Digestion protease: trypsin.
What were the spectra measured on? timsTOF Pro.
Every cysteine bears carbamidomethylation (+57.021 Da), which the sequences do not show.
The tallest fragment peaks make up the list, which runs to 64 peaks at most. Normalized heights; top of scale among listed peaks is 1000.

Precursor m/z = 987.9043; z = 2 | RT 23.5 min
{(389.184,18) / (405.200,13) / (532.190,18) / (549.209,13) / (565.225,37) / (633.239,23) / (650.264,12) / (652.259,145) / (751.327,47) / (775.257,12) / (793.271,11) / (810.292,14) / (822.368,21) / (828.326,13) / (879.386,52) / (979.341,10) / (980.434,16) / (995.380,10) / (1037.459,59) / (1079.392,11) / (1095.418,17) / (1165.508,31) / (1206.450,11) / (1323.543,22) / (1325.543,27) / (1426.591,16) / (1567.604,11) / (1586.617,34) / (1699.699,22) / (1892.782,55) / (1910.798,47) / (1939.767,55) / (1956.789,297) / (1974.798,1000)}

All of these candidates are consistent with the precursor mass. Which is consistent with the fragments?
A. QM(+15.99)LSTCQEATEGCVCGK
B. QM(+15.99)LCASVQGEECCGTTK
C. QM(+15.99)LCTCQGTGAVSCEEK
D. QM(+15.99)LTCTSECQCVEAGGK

Option C. The b and y ion matches total 3 for A, 5 for B, 19 for C and 5 for D.

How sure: secure
Peak labels:
m/z 389.184: b3
m/z 405.200: y3
m/z 532.190: b4-NH3
m/z 549.209: b4
m/z 565.225: y4
m/z 633.239: b5-NH3
m/z 650.264: b5
m/z 652.259: y5
m/z 751.327: y6
m/z 793.271: b6-NH3
m/z 810.292: b6
m/z 822.368: y7
m/z 879.386: y8
m/z 980.434: y9
m/z 995.380: b8
m/z 1037.459: y10
m/z 1079.392: b9-NH3
m/z 1165.508: y11
m/z 1206.450: b11-H2O
m/z 1323.543: b12
m/z 1325.543: y12
m/z 1426.591: y13
m/z 1586.617: y14
m/z 1699.699: y15
m/z 1974.798: precursor